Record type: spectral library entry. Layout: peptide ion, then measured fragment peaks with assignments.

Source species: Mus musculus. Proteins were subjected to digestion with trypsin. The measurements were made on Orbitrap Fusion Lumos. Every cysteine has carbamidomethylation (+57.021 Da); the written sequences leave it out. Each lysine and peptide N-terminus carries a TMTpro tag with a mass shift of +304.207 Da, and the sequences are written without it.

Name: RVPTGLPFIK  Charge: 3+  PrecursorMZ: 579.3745
```text
  [110.071 7]
  [120.080 9] [imm(F)]
  [136.075 6]
  [185.164 5]
  [217.133 12]
  [230.170 23]
  [232.176 5]
  [245.128 12]
  [305.214 19] [tag ion]
  [310.212 12]
  [323.225 10]
  [338.207 27]
  [388.287 17]
  [409.281 11]
  [437.275 14]
  [442.273 6]
  [450.801 20]
  [451.319 73] [y1]
  [466.302 5]
  [494.297 15]
  [543.357 11] [b2-NH3]
  [548.336 9]
  [556.315 10]
  [561.367 12]
  [562.351 30]
  [564.403 27] [y2]
  [565.362 66]
  [652.403 13]
  [664.431 9]
  [680.393 7]
  [704.425 5]
  [711.471 16] [y3]
  [721.452 40]
  [726.420 5]
  [798.478 12] [b5-NH3]
  [808.524 27] [y4]
  [810.514 6]
  [815.505 22] [b5]
  [900.593 36] [a6]
  [911.561 8] [b6-NH3]
  [928.589 32] [b6]
  [1016.590 6]
  [1025.642 15] [b7]
  [1144.714 26] [a8]
  [1172.709 31] [b8]
  [1257.798 24] [y9-H2O]
  [1285.793 12] [b9]
  [1350.819 7]
  [1404.833 7]
  [1408.842 5]
  [1415.840 8]
  [1416.834 10]
  [1419.853 6]
  [1421.855 18]
  [1423.861 12]
  [1425.869 27]
  [1427.867 11]
  [1431.899 5]
  [1453.861 9]
  [1506.943 10]
  [1561.959 12]
  [1575.972 21]
  [1579.984 100]
  [1605.972 5]
```
Posterior probability: 99%

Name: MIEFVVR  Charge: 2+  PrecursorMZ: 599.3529
```text
  [110.071 8]
  [120.081 17] [imm(F)]
  [136.075 14]
  [158.092 3] [y1-NH3]
  [159.091 5]
  [169.133 3]
  [175.119 22] [y1]
  [197.128 3]
  [230.170 12]
  [232.177 3]
  [257.160 3] [y2-NH3]
  [305.214 13] [tag ion]
  [323.225 5]
  [362.237 5]
  [375.166 11]
  [388.288 6]
  [404.282 6]
  [406.261 16]
  [409.219 8]
  [418.298 5]
  [420.241 5]
  [436.254 6] [b1]
  [451.319 32]
  [475.320 6]
  [484.323 3]
  [517.365 5]
  [520.324 10] [y4]
  [522.357 4]
  [535.360 3]
  [538.352 4]
  [548.372 39]
  [549.338 3] [b2]
  [552.367 3]
  [564.404 4]
  [574.353 4]
  [590.347 53] [parent-H2O^2]
  [619.409 6]
  [620.318 2]
  [621.383 5]
  [638.332 3]
  [678.381 13] [b3]
  [687.399 20]
  [689.378 7]
  [708.367 3]
  [709.370 7]
  [732.493 3]
  [758.400 3]
  [759.403 6]
  [762.449 2] [y6]
  [776.409 4]
  [777.413 4]
  [821.450 3]
  [822.456 10]
  [825.449 13] [b4]
  [850.461 10]
  [921.521 2]
  [924.517 5] [b5]
  [964.505 14]
  [968.533 3]
  [1024.550 13]
  [1037.561 23]
  [1041.574 100]
  [1063.572 4]
  [1068.567 9]
```
Posterior probability: 98%

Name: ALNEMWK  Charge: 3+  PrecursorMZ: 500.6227
```text
  [110.071 16]
  [120.081 11]
  [136.075 13]
  [159.091 42] [imm(W)]
  [170.060 7]
  [175.119 6]
  [182.081 5]
  [183.112 4]
  [213.087 5]
  [214.143 6]
  [226.082 4]
  [230.170 19]
  [240.134 6]
  [247.107 4]
  [270.108 4]
  [287.233 5]
  [293.113 5]
  [305.214 30] [tag ion]
  [321.209 4]
  [323.171 9]
  [323.225 5]
  [348.256 9] [a1]
  [376.251 55] [b1]
  [388.288 8]
  [390.303 17]
  [417.295 5]
  [418.298 100]
  [420.241 7]
  [450.316 4]
  [451.319 90] [y1]
  [461.340 4] [a2]
  [463.283 9]
  [489.335 34] [b2]
  [504.309 13]
  [506.326 4]
  [508.341 13]
  [522.357 4]
  [533.325 9]
  [548.372 22]
  [558.356 5]
  [575.383 6] [a3]
  [576.367 17]
  [603.378 53] [b3]
  [617.394 9]
  [620.372 16] [y2-NH3]
  [621.425 5]
  [630.377 21]
  [637.398 49] [y2]
  [646.409 6]
  [661.383 8]
  [687.398 59]
  [689.451 5]
  [704.425 19] [a4]
  [732.420 63] [b4]
  [748.415 6]
  [758.472 5]
  [768.439 4] [y3]
  [775.469 4]
  [786.467 12]
  [843.491 4]
  [863.460 9] [b5]
  [869.503 20]
  [968.693 4]
  [996.688 5]
```
Posterior probability: 98%

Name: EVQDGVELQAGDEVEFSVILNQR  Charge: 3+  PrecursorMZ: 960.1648
```text
  [110.071 13]
  [120.080 45] [imm(F)]
  [136.075 28]
  [175.118 27] [y1]
  [183.112 10]
  [197.128 19]
  [200.102 10] [int(QA)]
  [201.123 13] [int(VE-CO)]
  [212.102 13]
  [215.138 14]
  [216.097 12] [int(QD-CO)]
  [217.133 13]
  [226.118 40]
  [228.134 15] [int(VQ)]
  [229.118 14] [int(VE)]
  [230.170 34]
  [242.149 15] [int(LQ)]
  [244.092 14] [int(QD)]
  [245.128 13]
  [302.149 49]
  [305.214 40] [tag ion]
  [323.224 11]
  [339.202 20]
  [376.287 9]
  [387.238 24]
  [388.287 21]
  [404.282 17]
  [415.233 14]
  [418.298 26]
  [434.256 29] [b1]
  [438.271 10]
  [451.319 78]
  [452.282 15]
  [519.309 38]
  [522.356 14]
  [530.303 23] [y4]
  [533.325 26] [b2]
  [548.372 12]
  [564.403 10]
  [621.425 13]
  [643.388 20] [y5]
  [661.383 53] [b3]
  [677.391 12]
  [705.388 15]
  [748.417 9] [a4]
  [750.446 9]
  [760.450 34]
  [763.499 11]
  [776.410 27] [b4]
  [829.487 19] [y7]
  [833.431 100] [b5]
  [861.498 9]
  [907.518 12]
  [932.499 42] [b6]
  [976.554 24] [y8]
  [1061.541 54] [b7]
  [1104.598 25]
  [1105.595 42] [y9]
  [1174.625 15] [b8]
  [1180.706 14]
  [1204.665 17] [y10]
  [1333.705 12] [y11]
  [1505.754 18] [y13]
  [1576.795 15] [y14]
```
Posterior probability: 99%